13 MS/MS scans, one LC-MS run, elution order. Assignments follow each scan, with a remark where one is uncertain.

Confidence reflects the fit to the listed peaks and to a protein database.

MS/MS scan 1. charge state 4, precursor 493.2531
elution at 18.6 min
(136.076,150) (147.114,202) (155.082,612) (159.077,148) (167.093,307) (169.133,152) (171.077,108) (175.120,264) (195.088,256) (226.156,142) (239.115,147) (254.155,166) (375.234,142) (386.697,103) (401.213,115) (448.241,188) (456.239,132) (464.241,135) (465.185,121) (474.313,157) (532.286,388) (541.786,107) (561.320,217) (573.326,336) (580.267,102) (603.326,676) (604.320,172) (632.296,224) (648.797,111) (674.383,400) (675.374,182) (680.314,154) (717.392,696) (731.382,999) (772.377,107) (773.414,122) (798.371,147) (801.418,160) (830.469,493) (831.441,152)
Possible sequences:
1. HGPVGLLHVDAH(cam)TDTTDK - long shot, 20%
2. HGPVGLLHVD(cam)AHTDTTDK - long shot, 10%
3. HGPVGLLH(cam)VDAHTDTTDK - long shot, 5%
Peak assignments for the leading candidate:
ion	m/z
a2	167.093
b2	195.088
b6	561.320
y1	147.114
b5	448.241
y6	680.314
y4	464.241
y11^2	648.797
y10^2	580.267

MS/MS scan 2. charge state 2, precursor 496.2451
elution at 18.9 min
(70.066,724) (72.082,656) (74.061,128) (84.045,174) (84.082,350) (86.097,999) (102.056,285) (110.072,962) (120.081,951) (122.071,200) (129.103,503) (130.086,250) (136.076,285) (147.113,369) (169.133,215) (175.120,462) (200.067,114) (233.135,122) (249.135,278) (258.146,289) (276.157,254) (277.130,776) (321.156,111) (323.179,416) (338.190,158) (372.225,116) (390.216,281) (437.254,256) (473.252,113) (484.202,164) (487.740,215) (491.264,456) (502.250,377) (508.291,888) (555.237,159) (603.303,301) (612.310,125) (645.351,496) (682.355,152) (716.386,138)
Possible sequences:
1. (fo)-GNFHAVYR - very likely, 85%
Peak assignments:
ion	m/z
immonium H	110.072
immonium F	120.081
y4	508.291
immonium V	72.082
y5	645.351
y1	175.120
y4-NH3	491.264
y5^2	323.179
immonium Y	136.076
y3	437.254
b4	484.202
b5	555.237
b2	200.067
y2-NH3	321.156

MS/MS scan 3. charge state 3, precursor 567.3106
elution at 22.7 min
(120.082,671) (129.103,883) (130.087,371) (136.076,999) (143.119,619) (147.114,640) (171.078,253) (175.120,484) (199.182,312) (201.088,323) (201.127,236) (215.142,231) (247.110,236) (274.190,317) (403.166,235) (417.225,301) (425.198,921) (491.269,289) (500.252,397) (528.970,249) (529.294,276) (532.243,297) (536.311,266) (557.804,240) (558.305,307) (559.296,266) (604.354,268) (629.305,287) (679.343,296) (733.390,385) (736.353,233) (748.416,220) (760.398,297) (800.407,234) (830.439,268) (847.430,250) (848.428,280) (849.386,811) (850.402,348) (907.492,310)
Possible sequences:
1. DRLDEVK(me)EQVAEVR - long shot, 35%
Peak assignments:
ion	m/z
y1	175.120
b4	500.252
y2	274.190
b5	629.305
y7	830.439
y9^2	536.311

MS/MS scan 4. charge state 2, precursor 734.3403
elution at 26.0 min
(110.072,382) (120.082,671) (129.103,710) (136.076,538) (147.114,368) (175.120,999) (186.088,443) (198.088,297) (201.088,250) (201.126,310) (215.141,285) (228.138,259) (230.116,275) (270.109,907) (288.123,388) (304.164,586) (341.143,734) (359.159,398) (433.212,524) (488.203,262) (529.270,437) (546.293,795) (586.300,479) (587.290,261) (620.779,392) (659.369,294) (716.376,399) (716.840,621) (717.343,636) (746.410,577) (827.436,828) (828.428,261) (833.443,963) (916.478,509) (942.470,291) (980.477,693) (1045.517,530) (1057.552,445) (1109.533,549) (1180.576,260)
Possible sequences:
1. (fo)-TGTAEM(ox)SSILEER - very likely, 90%
Peak assignments:
ion	m/z
y1	175.120
y7	833.443
b3-H2O	270.109
y4	546.293
b4-H2O	341.143
y8	980.477
y2	304.164
y6	746.410
y9	1109.533
y3	433.212
y8-CH4SO	916.478
y4-NH3	529.270
b4	359.159
b3	288.123
int(SI)	201.126
int(GTA)	230.116
b5	488.203
int(AE)	201.088

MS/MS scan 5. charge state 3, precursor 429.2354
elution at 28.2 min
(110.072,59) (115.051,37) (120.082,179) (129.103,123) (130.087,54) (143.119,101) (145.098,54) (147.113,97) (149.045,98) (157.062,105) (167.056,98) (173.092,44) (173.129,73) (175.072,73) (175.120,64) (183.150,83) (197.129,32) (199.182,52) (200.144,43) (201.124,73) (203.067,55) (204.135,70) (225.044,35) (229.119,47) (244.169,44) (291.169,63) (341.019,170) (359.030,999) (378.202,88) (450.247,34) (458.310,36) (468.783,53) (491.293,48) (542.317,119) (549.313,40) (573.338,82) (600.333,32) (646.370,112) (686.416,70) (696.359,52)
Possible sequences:
1. SDFGK(me)FVLSSGK - very likely, 85%
Peak assignments:
ion	m/z
immonium F	120.082
y1-H2O	129.103
y10^2	542.317
y1	147.113
y4	378.202
a2	175.072
y2	204.135
y3	291.169
b2	203.067
y1-NH3	130.087
y9^2	468.783
y5	491.293

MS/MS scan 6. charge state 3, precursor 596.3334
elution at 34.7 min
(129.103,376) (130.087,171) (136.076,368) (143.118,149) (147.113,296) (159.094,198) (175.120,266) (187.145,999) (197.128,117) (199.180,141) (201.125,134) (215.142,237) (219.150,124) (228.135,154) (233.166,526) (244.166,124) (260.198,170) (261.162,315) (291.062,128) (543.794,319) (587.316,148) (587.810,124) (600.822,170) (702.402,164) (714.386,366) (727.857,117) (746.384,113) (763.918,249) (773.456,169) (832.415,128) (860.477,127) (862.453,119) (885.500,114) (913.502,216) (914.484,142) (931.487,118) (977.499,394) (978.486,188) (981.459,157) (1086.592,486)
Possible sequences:
1. IFVGGLNPEATEEK(me)IR - long shot, 25%
2. IFVGGLNPEATE(me)EKIR - long shot, 5%
3. IFVGGLNPEATEE(me)KIR - long shot, 5%
Peak assignments for the leading candidate:
ion	m/z
a2	233.166
y9	1086.592
y13^2	714.386
y9^2	543.794
b2	261.162
y1	175.120
y14^2	763.918
y10^2	600.822
int(GGL)	228.135
y7	860.477

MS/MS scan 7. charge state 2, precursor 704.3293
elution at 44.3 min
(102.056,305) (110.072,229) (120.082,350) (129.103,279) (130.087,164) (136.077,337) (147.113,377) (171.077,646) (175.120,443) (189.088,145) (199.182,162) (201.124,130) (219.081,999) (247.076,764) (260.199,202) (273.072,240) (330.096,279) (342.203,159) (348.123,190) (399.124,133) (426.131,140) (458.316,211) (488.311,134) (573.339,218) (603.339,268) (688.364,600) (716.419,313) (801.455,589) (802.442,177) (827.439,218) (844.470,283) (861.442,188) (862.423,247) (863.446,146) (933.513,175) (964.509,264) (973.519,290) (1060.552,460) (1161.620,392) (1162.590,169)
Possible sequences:
1. (fo)-DEGNYLDDALVR - likely, 75%
Peak assignments:
ion	m/z
y6	688.364
y7	801.455
y9-H2O	1060.552
y1	175.120
immonium Y	136.077
immonium E	102.056
b3	330.096
y8	964.509
b2	273.072
y5	573.339
y4	458.316
b4-H2O	426.131

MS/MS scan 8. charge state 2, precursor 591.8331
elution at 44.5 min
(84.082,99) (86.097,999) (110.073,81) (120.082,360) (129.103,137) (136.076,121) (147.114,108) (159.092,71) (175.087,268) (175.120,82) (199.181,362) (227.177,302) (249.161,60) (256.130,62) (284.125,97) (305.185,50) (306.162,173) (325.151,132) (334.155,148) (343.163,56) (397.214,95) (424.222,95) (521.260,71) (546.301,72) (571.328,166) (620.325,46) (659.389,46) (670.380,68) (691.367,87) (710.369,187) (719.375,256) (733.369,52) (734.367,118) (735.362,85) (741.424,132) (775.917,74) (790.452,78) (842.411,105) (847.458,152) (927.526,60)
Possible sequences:
1. (fo)-GGLSVAVPGEIR - likely, 80%
Peak assignments:
ion	m/z
immonium L/I	86.097
y5	571.328
y7	741.424
b4-H2O	325.151
int(PGE)	284.125
b5-H2O	424.222
b8-H2O	691.367
y1	175.120
y6	670.380
b3	256.130
y9	927.526
b4	343.163

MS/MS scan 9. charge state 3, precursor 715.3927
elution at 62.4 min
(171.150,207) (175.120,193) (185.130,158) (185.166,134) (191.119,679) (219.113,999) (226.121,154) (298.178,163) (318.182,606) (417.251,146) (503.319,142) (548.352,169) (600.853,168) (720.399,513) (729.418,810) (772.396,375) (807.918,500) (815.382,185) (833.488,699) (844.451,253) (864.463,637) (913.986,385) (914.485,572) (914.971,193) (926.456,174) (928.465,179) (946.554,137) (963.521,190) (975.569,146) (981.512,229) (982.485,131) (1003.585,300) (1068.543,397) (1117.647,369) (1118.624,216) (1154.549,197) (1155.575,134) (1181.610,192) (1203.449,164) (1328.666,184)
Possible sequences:
1. AFVVLASQFLSHDPEQLTK(me) - toss-up, 60%
2. AFVVLASQFLSHDPE(me)QLTK - long shot, 15%
Peak assignments for the leading candidate:
ion	m/z
b2	219.113
y6	729.418
a2	191.119
y15^2	864.463
b3	318.182
y16^2 iso1	914.485
y14^2	807.918
y9	1068.543
y16^2	913.986
y13^2	772.396
y7	844.451
y8	981.512
y10	1181.610
b9	963.521
y11	1328.666
int(LA)	185.130
b4	417.251
y4	503.319

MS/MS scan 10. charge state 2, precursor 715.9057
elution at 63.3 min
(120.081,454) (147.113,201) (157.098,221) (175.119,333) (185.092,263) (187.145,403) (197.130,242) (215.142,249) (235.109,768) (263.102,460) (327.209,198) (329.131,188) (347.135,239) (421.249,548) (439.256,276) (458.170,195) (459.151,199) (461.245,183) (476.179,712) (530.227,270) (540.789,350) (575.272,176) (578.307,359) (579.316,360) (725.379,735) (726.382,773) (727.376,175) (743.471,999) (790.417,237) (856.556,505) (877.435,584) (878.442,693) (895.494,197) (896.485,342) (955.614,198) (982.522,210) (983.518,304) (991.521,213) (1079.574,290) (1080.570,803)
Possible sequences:
1. (fo)-FGNEVIPVTVTVK - long shot, 30%
Peak assignments:
ion	m/z
y7	743.471
b4	476.179
y8	856.556
immonium F	120.081
int(EVIP)	439.256
b3	347.135
y1	147.113
b4-NH3	459.151
y9	955.614
b4-H2O	458.170
b3-H2O	329.131

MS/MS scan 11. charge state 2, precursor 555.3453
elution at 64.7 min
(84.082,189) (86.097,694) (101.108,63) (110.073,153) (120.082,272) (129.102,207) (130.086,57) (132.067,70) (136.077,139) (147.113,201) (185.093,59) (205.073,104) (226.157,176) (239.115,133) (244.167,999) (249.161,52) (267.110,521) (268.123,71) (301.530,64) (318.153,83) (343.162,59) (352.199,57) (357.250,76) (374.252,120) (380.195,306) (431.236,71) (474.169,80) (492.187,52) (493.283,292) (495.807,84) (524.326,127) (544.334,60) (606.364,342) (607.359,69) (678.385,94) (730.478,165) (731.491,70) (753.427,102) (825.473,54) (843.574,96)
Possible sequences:
1. (fo)-THILLFLPK - very likely, 85%
Peak assignments:
ion	m/z
y2	244.167
immonium L/I	86.097
b2	267.110
b5	606.364
b3	380.195
b4	493.283
immonium F	120.082
y1-H2O	129.102
y1	147.113
immonium K-NH3	84.082
y2-H2O	226.157
immonium H	110.073
a2	239.115
b6	753.427
y7	843.574
y3	357.250
immonium K	101.108
a3	352.199
y1-NH3	130.086

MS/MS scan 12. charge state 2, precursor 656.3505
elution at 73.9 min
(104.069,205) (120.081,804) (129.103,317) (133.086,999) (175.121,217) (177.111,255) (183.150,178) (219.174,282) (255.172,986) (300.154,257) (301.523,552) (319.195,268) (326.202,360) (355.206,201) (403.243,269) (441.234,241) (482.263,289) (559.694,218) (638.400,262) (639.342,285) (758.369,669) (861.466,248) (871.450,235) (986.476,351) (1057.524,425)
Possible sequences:
1. (fo)-IIADIFEYTAK - very likely, 85%
Peak assignments:
ion	m/z
b2	255.172
immonium F	120.081
y6	758.369
y9	1057.524
b3	326.202
y8	986.476
y1-H2O	129.103
y4	482.263
y3	319.195
int(IAD)	300.154
b4	441.234
y7	871.450

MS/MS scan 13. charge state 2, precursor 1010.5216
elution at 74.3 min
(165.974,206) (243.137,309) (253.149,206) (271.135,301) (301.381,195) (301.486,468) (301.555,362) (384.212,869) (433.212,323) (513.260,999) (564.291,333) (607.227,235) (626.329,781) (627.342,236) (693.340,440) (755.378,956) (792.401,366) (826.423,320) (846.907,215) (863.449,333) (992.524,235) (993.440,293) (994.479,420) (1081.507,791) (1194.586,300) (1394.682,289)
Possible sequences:
1. (fo)-ELLELEALSMAVESTGTAK - very likely, 90%
Peak assignments:
ion	m/z
b4	513.260
b6	755.378
b3	384.212
y11	1081.507
b5	626.329
y7	693.340
y10	994.479
y8	792.401
y6	564.291
y9	863.449
b7	826.423
a2	243.137
y12	1194.586
y14	1394.682

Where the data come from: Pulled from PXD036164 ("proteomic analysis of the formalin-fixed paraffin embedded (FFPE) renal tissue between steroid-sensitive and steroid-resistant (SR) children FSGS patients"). Organism of origin: Homo sapiens. Sample conditions: material: kidney biopsy, formalin-fixed paraffin-embedded; clinical group: focal segmental glomerulosclerosis (children). enzyme=trypsin. MS2 spectra: HCD, acquired on Q Exactive HF.